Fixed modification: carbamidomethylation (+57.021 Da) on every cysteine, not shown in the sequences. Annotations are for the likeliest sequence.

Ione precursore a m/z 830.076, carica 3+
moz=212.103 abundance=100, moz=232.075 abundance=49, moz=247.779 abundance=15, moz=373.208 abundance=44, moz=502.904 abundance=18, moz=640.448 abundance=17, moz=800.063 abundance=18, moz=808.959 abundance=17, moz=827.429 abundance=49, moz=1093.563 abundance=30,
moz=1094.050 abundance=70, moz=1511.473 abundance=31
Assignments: y3+ +PEK at 373.208, y7+ at 827.429, y21++ at 1093.563, b2+ +AC at 232.075
Candidate sequences:
1. ACAPSGASVGKLEAQSFPDNKPEK | uncertain
Observed mass: 2487.206 Da

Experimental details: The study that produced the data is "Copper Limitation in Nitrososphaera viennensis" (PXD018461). Sample source (organism): Nitrososphaera viennensis EN76. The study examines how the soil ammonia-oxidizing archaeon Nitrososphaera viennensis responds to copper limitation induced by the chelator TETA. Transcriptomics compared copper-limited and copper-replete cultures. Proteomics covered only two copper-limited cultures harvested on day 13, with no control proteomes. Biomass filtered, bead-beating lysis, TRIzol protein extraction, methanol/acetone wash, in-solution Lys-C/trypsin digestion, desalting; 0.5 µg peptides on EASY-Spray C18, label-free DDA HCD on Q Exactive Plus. Recorded for this sample: strain: EN76; material: cells; treatment: copper limitation (TETA chelator); time: 13 days; extract: TRIzol protein extract. The proteins were cleaved with trypsin. The data come from Q Exactive Plus. The software merged each recognised isotope cluster into one peak at charge 1.